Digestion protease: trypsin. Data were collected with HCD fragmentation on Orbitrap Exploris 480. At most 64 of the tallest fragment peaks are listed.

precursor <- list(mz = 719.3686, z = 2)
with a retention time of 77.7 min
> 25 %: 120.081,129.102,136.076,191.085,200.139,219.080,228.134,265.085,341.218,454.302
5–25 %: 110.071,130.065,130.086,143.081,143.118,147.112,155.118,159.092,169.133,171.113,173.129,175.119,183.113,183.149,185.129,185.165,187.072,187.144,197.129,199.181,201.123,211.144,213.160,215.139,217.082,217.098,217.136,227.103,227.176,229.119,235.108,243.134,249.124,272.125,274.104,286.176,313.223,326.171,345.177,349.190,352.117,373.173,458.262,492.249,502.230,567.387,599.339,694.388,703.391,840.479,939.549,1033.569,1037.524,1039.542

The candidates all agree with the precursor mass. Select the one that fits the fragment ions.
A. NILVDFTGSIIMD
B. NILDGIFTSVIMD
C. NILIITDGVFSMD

C = NILIITDGVFSMD. The counts of b and y ions that match are 3 for A, 3 for B and 8 for C.

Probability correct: 99%
Annotation: 265.085 y(2) | 352.117 y(3) | 228.134 b(2) | 341.218 b(3) | 454.302 b(4) | 567.387 b(5) | 840.479 b(8) | 939.549 b(9) | 200.139 a(2) | 313.223 a(3) | 187.144 int. IT-28 | 191.085 int. SM-28 | 197.129 int. IT-18 | 199.181 int. IL-28 | 215.139 int. IT | 217.082 int. TD | 217.098 int. FS-18 | 219.080 int. SM | 227.176 int. IL | 235.108 int. FS | 272.125 int. DGV | 274.104 int. TDG | 373.173 int. TDGV | 120.081 Imm-F